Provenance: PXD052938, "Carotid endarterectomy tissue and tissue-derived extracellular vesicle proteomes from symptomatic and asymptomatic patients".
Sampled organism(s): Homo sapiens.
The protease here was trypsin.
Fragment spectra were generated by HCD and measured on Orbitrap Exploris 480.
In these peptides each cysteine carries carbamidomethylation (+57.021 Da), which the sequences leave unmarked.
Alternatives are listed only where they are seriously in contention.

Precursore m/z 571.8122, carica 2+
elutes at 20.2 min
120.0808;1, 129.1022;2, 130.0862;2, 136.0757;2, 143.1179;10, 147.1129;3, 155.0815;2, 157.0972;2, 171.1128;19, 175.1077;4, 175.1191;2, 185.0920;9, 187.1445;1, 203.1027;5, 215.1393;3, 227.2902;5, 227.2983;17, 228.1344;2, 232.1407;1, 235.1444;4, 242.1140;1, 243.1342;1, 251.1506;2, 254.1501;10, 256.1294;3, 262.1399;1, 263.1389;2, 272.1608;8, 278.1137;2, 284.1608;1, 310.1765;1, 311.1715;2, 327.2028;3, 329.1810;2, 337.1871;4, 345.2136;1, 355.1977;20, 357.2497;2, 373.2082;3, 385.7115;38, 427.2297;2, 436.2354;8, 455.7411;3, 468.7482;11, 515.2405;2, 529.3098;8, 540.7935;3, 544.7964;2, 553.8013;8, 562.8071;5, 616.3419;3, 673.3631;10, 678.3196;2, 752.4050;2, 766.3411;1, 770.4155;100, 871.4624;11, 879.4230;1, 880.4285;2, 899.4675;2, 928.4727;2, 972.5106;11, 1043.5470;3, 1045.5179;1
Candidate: VATTPGSPSLGR [very strong, 99%]
Formula: C48H83N15O17
Intensity explained: 74%
Cleavages seen: 9 of 11
Precursor neutral mass: 1141.610 Da
Order not fixed by the main ion series: P8-L10
What each peak is: y(8) = 770.42, y(8)^2+ = 385.71, b(4)-H2O = 355.20, b(2) = 171.11, y(10) = 972.51, y(9) = 871.46, y(7) = 673.36, a(2) = 143.12, b(3)-H2O = 254.15, internal SP = 185.09, y(5) = 529.31, y(9)^2+ = 436.24, b(3) = 272.16, internal TT = 203.10, p-H2O^2+ = 562.81, internal TT-CO = 175.11, y(7)^2+ = 337.19, y(6) = 616.34, internal TPG = 256.13, b(4) = 373.21, y(11) = 1043.55, internal SP-CO = 157.10, internal PG = 155.08, y(8)-H2O = 752.41, y(9)-H2O^2+ = 427.23, y(1) = 175.12, internal PGS = 242.11, a(4) = 345.21, y(2) = 232.14